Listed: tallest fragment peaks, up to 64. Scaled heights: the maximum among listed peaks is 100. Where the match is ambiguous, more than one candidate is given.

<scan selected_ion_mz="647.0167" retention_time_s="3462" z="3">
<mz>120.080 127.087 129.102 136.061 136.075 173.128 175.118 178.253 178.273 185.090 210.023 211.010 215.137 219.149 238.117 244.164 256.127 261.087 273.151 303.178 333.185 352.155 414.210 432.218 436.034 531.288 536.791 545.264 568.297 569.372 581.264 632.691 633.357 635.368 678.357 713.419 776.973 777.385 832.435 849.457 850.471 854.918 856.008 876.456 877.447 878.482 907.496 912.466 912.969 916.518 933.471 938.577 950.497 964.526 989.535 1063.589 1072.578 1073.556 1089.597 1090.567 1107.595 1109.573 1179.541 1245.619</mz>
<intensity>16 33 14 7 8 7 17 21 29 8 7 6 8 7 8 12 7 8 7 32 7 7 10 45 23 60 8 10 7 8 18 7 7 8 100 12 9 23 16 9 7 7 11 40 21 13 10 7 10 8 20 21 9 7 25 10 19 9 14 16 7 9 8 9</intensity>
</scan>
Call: VSQEHPVVLTK[Carbamyl]FVEGAR
Estimated probability: 0.90
Chemical formula: C86H139N25O26
Monoisotopic mass: 1938.0323 Da
Precursor mass error: -2.1 ppm
Intensity explained: 51%
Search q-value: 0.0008
Protein: Carbamoyl-phosphate synthase [ammonia], mitochondrial (Cps1, Q8C196)
Protein positions: 1158-1174
Peak identities:
120.08 immonium F
175.12 y1
215.14 internal LT
303.18 y3
414.21 y4-H2O
432.22 y4
531.29 y5
536.79 b10-H2O^2
581.26 b5
678.36 y6
777.39 b7
832.44 y7-NH3
849.46 y7
876.46 b8
933.47 y8-NH3
950.50 y8
989.54 b9
1063.59 y9
1072.58 b10-H2O
1073.56 b10-NH3

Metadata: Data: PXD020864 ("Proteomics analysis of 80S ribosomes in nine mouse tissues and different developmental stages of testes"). Species of origin: Mus musculus. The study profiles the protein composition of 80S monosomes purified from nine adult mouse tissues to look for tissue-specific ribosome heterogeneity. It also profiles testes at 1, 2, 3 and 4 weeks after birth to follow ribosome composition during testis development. Experimental condition: material: liver; time: adult; extract: 80S ribosome (monosome) proteins. enzyme=trypsin. These are HCD spectra acquired on Orbitrap Fusion Lumos.